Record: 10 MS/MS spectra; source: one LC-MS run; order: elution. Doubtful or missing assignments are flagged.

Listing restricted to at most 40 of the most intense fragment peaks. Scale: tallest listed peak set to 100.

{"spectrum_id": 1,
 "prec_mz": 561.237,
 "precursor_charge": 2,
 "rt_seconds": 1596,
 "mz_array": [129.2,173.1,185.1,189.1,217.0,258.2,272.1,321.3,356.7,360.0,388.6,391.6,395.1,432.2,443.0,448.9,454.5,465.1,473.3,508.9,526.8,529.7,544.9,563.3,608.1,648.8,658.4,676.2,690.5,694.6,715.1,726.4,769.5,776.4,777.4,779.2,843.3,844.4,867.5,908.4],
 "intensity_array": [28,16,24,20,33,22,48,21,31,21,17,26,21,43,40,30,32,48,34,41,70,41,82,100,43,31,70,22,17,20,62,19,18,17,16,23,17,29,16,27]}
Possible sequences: none found

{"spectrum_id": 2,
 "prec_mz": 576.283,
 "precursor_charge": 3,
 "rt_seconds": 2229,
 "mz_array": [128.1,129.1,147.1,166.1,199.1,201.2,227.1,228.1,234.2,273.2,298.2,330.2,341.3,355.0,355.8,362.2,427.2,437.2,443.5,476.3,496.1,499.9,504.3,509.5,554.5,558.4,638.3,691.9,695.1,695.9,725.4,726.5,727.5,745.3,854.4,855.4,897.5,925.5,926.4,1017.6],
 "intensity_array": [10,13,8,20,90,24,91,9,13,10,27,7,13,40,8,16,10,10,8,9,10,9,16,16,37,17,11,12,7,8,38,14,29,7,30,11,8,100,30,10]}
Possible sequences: not identified

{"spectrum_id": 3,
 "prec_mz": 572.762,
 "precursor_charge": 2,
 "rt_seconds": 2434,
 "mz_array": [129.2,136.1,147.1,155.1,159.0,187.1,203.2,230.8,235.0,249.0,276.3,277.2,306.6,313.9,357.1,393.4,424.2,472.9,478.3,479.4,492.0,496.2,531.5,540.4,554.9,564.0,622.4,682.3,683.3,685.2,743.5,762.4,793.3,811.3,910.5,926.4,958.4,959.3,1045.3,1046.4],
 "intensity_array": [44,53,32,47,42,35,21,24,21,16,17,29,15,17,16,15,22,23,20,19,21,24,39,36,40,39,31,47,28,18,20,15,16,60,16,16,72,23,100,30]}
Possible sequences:
- VSFEEEYNK, secure, 99%
Intensity explained: 49%
Backbone bonds with an ion: 7 of 8
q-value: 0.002
Fragment annotation:
  147.1 y1
  424.2 y3
  277.2 y4^2
  682.3 y5
  811.3 y6
  958.4 y7
  1045.3 y8
  187.1 b2
  793.3 y6-H2O
  159.0 a2
  564.0 p-H2O^2
  136.1 imm Y
  959.3 y7+i
  1046.4 y8+i

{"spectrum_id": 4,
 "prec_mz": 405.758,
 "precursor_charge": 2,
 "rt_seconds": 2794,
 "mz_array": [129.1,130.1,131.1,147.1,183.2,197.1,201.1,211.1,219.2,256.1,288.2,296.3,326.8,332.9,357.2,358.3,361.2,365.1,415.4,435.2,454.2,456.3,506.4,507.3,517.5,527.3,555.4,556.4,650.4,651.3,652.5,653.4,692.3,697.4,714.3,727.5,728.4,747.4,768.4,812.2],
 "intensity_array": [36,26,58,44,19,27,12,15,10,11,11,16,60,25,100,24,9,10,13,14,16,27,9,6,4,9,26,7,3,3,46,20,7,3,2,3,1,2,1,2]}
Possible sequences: unidentified

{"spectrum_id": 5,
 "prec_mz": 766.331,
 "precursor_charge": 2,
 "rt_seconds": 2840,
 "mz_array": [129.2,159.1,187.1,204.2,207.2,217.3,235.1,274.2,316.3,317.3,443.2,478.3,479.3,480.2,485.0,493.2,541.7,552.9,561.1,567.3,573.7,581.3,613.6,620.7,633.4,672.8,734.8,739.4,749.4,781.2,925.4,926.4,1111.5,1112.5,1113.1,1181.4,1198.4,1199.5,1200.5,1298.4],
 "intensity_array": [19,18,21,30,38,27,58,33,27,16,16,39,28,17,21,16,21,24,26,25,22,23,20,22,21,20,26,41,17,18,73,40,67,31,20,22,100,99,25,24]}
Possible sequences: no confident match

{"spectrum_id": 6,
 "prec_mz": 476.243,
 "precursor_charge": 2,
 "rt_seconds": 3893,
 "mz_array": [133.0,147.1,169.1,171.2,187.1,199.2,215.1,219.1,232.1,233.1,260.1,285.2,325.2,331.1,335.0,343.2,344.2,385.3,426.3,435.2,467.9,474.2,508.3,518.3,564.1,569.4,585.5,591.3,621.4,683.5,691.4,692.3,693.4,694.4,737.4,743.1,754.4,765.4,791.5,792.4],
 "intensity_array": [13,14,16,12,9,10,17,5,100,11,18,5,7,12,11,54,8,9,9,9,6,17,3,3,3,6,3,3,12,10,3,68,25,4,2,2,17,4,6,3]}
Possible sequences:
- C(+57.02)VAFMPVK, probable, 95%
Intensity explained: 64%
Backbone bonds with an ion: 6 of 7
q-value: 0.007
Fragment annotation:
  147.1 y1
  343.2 y3
  474.2 y4
  621.4 y5
  692.3 y6
  791.5 y7
  260.1 b2
  331.1 b3
  325.2 y3-H2O
  591.3 b5-H2O
  133.0 a1
  232.1 a2
  693.4 y6+i
  792.4 y7+i

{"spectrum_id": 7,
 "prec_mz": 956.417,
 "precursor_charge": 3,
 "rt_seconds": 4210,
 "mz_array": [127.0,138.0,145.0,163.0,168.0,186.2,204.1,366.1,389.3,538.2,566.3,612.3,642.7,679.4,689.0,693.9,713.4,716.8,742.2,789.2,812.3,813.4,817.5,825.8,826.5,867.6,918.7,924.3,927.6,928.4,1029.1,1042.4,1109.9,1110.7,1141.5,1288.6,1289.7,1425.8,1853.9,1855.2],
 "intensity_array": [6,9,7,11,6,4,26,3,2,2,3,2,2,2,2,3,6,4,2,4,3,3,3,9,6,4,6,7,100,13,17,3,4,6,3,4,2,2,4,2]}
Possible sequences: no reliable match

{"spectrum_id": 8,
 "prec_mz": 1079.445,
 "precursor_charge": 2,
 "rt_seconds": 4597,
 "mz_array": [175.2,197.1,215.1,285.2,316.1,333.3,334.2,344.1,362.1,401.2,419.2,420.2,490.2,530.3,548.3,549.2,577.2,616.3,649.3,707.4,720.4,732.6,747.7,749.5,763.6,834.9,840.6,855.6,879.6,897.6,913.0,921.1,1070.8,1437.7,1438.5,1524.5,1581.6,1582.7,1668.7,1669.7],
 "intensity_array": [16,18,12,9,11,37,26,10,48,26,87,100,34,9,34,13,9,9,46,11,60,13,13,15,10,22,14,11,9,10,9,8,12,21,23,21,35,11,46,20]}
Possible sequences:
- (+42.01)-M(+15.99)ATQSDLMELEMAM(+15.99)DPDR, uncertain, 45%
- (+42.01)-M(+15.99)ATQSDLM(+15.99)ELEMAMDPDR, outside chance, 35%
- (+42.01)-M(+15.99)ATQSDLMELEM(+15.99)AMDPDR, outside chance, 5%
Localization is not certain.
Fragment annotation, assuming the first:
  175.2 y1
  649.3 y5
  720.4 y6
  1581.6 y13
  1668.7 y14
  834.9 y14^2
  362.1 b3
  490.2 b4
  577.2 b5
  1438.5 b12
  344.1 b3-H2O
  1070.8 p-H2O^2
  1582.7 y13+i
  1669.7 y14+i

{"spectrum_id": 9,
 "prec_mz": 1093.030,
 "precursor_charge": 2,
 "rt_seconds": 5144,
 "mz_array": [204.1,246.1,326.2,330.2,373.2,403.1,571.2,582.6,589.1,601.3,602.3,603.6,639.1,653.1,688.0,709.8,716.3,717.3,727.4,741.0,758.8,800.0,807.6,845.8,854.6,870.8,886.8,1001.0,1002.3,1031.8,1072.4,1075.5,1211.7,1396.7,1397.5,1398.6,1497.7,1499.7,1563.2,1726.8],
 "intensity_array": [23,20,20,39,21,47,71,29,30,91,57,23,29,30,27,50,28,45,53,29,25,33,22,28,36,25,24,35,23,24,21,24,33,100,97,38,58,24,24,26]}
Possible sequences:
- SVC(+57.02)LEVTPGGIDQIDPQSNR, probable, 90%
Intensity explained: 33%
Backbone bonds with an ion: 6 of 19
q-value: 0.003
Fragment annotation:
  601.3 y5
  716.3 y6
  1072.4 y9
  1396.7 y13
  1497.7 y14
  589.1 b5
  571.2 b5-H2O
  1397.5 y13+i

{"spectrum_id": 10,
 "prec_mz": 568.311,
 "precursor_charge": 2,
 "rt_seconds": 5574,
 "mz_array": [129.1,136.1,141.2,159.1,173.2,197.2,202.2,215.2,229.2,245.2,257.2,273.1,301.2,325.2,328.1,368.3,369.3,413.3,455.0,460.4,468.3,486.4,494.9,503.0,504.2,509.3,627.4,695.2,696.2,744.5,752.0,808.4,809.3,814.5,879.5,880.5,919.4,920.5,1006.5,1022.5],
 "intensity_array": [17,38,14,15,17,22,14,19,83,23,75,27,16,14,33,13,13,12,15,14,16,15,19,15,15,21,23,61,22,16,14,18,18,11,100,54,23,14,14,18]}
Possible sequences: unidentified

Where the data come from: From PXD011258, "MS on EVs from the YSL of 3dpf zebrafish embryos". Taxon: Danio rerio. Recorded for this sample: material: extracellular vesicles. Digestion enzyme: trypsin. These are HCD spectra acquired on LTQ Orbitrap. The fragment scans are low resolution (about ±0.5 m/z).